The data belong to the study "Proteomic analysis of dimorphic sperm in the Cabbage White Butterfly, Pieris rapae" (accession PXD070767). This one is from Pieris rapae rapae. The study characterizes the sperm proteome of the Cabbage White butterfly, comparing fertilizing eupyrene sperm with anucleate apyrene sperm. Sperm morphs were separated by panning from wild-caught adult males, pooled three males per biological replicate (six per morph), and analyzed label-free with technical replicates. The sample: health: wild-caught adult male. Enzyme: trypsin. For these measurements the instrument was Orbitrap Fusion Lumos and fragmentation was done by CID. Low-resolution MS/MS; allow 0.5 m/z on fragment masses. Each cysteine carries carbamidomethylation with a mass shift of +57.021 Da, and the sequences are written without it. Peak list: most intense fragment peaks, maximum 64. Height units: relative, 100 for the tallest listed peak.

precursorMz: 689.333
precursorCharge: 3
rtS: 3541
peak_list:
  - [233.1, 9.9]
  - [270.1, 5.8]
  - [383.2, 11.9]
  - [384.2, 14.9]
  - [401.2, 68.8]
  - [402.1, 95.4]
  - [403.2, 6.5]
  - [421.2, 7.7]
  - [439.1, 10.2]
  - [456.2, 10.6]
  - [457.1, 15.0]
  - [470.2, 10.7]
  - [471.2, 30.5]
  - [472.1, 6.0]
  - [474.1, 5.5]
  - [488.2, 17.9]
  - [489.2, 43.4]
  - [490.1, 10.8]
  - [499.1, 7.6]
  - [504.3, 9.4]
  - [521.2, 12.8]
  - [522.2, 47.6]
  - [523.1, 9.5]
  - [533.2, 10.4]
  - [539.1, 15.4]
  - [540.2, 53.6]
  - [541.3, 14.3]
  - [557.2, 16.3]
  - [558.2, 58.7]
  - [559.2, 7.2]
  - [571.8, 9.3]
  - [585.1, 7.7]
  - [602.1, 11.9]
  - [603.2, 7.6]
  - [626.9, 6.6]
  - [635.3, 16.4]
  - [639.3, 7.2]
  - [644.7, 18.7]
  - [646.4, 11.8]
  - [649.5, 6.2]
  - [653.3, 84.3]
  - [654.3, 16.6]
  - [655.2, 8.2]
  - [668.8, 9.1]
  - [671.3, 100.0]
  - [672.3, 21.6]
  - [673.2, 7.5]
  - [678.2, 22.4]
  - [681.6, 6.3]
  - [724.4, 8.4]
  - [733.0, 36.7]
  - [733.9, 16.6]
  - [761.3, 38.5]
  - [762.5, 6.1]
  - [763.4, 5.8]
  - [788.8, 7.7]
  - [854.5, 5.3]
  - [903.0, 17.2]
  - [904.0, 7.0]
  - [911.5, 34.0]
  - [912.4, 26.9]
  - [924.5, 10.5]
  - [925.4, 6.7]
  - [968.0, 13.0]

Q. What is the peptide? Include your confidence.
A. MLNDQPSKNNYDLSDIAK - 99%

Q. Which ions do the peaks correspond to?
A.
| m/z | ion |
|---|---|
| 533.2 | y5 |
| 646.4 | y6 |
| 761.3 | y7 |
| 924.5 | y8 |
| 733.0 | y13++ |
| 489.2 | y13+++ |
| 854.5 | y15++ |
| 911.5 | y16++ |
| 968.0 | y17++ |
| 474.1 | b4 |
| 602.1 | b5 |
| 571.8 | b10++ |
| 653.3 | b11++ |
| 456.2 | b4-H2O |
| 585.1 | b5-NH3 |
| 762.5 | y7 13C |
| 925.4 | y8 13C |

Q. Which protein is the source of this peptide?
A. Uncharacterized protein (A0A220K8I3), residues 100 to 117.

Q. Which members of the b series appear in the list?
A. b4, b5, b10 and b11.